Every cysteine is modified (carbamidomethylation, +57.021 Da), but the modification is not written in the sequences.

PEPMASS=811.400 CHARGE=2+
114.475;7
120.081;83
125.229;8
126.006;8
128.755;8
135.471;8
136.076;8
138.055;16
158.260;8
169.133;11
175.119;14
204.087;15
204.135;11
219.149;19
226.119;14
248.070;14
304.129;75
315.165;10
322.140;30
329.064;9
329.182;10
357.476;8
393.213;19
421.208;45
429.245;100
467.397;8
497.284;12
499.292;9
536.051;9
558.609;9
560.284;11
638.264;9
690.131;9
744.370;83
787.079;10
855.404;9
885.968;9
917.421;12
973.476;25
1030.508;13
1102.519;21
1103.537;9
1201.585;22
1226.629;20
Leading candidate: SSFVVETQPSMPQGK
Assignment confidence: 99%
Elemental formula: C70H112N18O24S; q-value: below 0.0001; From protein: Signal transducer and activator of transcription (stat2, A0A8C4DIS3); Position in protein: 312-326; Order not shown by the fragments: S1-F3, T7-Q8, P9-S10, P12-Q13, G14-K15
Identified fragments:
114.475;7 (?)
120.081;83 (F immonium)
125.229;8 (?)
126.006;8 (?)
128.755;8 (?)
135.471;8 (?)
136.076;8 (?)
138.055;16 (?)
158.260;8 (?)
169.133;11 (?)
175.119;14 (?)
204.087;15 (?)
204.135;11 (y2)
219.149;19 (?)
226.119;14 (internal QP)
248.070;14 (?)
304.129;75 (b3-H2O)
315.165;10 (y3-NH3)
322.140;30 (b3)
329.064;9 (?)
329.182;10 (?)
357.476;8 (?)
393.213;19 (a4)
421.208;45 (b4)
429.245;100 (y4)
467.397;8 (?)
497.284;12 (?)
499.292;9 (?)
536.051;9 (?)
558.609;9 (?)
560.284;11 (y5)
638.264;9 (?)
690.131;9 (?)
744.370;83 (y7)
787.079;10 (?)
855.404;9 (y8-NH3)
885.968;9 (?)
917.421;12 (?)
973.476;25 (y9)
1030.508;13 (?)
1102.519;21 (y10)
1103.537;9 (?)
1201.585;22 (y11)
1226.629;20 (?)

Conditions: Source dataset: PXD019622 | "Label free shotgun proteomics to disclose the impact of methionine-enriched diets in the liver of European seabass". In terms of species, the sample is from Dicentrarchus labrax. Recorded for this sample: material: liver; time: 85 days of feeding. Peptides were generated by digestion with trypsin. Mass spectrometer: Q Exactive.